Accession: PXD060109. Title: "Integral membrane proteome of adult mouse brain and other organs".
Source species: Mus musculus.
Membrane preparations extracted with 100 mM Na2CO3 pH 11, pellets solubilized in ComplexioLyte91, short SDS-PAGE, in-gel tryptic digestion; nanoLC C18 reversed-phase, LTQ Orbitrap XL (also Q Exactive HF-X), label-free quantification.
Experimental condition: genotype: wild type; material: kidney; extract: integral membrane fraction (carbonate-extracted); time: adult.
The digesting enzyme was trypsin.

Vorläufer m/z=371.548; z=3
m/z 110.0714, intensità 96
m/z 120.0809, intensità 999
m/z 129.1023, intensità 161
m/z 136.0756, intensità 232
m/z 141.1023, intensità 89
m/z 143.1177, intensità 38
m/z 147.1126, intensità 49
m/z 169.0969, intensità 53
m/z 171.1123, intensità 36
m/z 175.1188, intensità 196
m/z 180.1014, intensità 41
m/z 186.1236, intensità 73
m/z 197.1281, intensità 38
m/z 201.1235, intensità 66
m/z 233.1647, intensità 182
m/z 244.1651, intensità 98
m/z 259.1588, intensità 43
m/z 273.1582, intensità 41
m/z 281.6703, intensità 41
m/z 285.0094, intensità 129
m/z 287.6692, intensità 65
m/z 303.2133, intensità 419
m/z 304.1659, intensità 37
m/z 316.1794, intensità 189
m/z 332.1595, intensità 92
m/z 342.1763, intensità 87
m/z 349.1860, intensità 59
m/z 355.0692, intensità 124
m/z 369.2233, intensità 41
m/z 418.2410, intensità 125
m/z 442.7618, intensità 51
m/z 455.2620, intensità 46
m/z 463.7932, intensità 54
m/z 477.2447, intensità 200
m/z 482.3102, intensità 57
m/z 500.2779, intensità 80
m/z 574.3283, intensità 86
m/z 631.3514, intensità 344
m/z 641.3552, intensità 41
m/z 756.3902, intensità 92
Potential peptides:
#1 GLTLPGAGEGIK (prob. 90%)
Mods: none | Monoisotopic mass: 1111.6237 Da | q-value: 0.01 | Residues whose order the peaks leave open: G1-P5, A7-I11
Annotation:
m/z 110.0714, intensità 96 "?"
m/z 120.0809, intensità 999 "?"
m/z 129.1023, intensità 161 "?"
m/z 136.0756, intensità 232 "?"
m/z 141.1023, intensità 89 "?"
m/z 143.1177, intensità 38 "a2"
m/z 147.1126, intensità 49 "y1"
m/z 169.0969, intensità 53 "?"
m/z 171.1123, intensità 36 "?"
m/z 175.1188, intensità 196 "?"
m/z 180.1014, intensità 41 "?"
m/z 186.1236, intensità 73 "?"
m/z 197.1281, intensità 38 "?"
m/z 201.1235, intensità 66 "?"
m/z 233.1647, intensità 182 "?"
m/z 244.1651, intensità 98 "?"
m/z 259.1588, intensità 43 "?"
m/z 273.1582, intensità 41 "?"
m/z 281.6703, intensità 41 "?"
m/z 285.0094, intensità 129 "?"
m/z 287.6692, intensità 65 "y6²⁺"
m/z 303.2133, intensità 419 "?"
m/z 304.1659, intensità 37 "?"
m/z 316.1794, intensità 189 "y7²⁺"
m/z 332.1595, intensità 92 "?"
m/z 342.1763, intensità 87 "?"
m/z 349.1860, intensità 59 "?"
m/z 355.0692, intensità 124 "?"
m/z 369.2233, intensità 41 "?"
m/z 418.2410, intensità 125 "?"
m/z 442.7618, intensità 51 "?"
m/z 455.2620, intensità 46 "?"
m/z 463.7932, intensità 54 "?"
m/z 477.2447, intensità 200 "?"
m/z 482.3102, intensità 57 "b5"
m/z 500.2779, intensità 80 "?"
m/z 574.3283, intensità 86 "y6"
m/z 631.3514, intensità 344 "y7"
m/z 641.3552, intensità 41 "?"
m/z 756.3902, intensità 92 "?"